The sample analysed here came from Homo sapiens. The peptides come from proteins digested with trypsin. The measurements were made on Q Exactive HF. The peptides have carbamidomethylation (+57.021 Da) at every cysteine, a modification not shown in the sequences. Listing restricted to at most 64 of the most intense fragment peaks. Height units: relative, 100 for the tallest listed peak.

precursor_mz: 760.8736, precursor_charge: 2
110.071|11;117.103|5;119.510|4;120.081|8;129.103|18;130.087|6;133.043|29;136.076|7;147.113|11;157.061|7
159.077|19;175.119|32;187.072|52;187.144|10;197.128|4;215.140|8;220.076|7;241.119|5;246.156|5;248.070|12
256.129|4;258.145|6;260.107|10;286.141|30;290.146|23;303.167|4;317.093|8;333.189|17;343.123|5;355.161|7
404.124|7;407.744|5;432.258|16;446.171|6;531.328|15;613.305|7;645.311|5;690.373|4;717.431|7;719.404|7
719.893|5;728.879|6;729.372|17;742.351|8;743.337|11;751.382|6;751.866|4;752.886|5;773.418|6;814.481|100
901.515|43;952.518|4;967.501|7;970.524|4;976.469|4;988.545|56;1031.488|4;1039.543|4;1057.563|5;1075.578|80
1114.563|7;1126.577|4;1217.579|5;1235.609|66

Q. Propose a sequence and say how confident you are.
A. DAVCSSSPSVVVSAR (confidence 0.99)

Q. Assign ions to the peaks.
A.
814.481: y8
1075.578: y11
1235.609: y12
988.545: y10
187.072: b2
901.515: y9
175.119: y1
286.141: b3
133.043: imm. C(cam)
159.077: a2
333.189: y3
432.258: y4
531.328: y5
248.070: int(CS)
260.107: int(VC)
717.431: y7
220.076: int(CS-CO)
258.145: a3
446.171: b4
246.156: y2
1057.563: y11-H2O
407.744: y8++
751.866: p-H2O++

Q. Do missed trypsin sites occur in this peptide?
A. None were missed.

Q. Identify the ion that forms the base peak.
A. The peak at m/z 814.481 comes from y8, that is, the last 8 residues (PSVVVSAR), charge 1+.

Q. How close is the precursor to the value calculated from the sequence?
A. Theoretical m/z 760.8723; mass error +1.7 ppm.

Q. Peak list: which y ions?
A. y1, y2, y3, y4, y5, y7, y8, y9, y10, y11 and y12.